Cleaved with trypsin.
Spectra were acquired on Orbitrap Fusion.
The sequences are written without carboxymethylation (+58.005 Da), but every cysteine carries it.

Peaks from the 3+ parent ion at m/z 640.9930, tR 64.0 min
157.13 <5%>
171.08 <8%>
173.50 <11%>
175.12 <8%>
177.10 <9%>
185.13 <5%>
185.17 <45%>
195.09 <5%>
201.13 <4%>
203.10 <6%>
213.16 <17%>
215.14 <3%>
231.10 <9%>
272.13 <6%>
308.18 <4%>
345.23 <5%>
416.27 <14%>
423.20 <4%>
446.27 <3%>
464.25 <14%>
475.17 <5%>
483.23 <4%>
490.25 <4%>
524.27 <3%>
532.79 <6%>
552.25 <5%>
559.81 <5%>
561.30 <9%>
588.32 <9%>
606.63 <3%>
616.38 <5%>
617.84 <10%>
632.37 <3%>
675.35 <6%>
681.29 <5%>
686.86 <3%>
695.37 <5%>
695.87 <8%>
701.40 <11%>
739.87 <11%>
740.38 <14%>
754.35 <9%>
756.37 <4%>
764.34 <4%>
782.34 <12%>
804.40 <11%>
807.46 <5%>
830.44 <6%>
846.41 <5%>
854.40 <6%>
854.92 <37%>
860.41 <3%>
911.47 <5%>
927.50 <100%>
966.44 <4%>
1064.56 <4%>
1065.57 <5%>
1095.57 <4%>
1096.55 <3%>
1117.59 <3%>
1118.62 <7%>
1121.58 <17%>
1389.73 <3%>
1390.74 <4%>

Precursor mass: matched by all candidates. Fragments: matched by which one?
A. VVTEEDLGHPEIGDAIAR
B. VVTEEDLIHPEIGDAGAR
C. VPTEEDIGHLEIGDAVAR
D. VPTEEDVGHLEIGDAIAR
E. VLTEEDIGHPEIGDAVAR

E, namely VLTEEDIGHPEIGDAVAR.

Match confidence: high
Ions assigned: 175.12 is y1, 185.17 is a2, 195.09 is internal-GH, 203.10 is internal-TE-CO, 213.16 is b2, 215.14 is internal-LT, 231.10 is internal-TE, 308.18 is internal-IGH, 345.23 is y3, 416.27 is y4, 423.20 is internal-DIGH, 464.25 is y9++, 475.17 is internal-TEED, 524.27 is y10-NH3++, 532.79 is y10++, 561.30 is y11++, 588.32 is y6, 617.84 is y12++, 675.35 is y13++, 701.40 is y7, 739.87 is y14++, 740.38 is y14++ iso1, 804.40 is y15++, 830.44 is y8, 846.41 is y16-NH3++, 854.92 is y16++, 911.47 is y17++, 927.50 is y9, 1064.56 is y10, 1065.57 is y10 iso1, 1121.58 is y11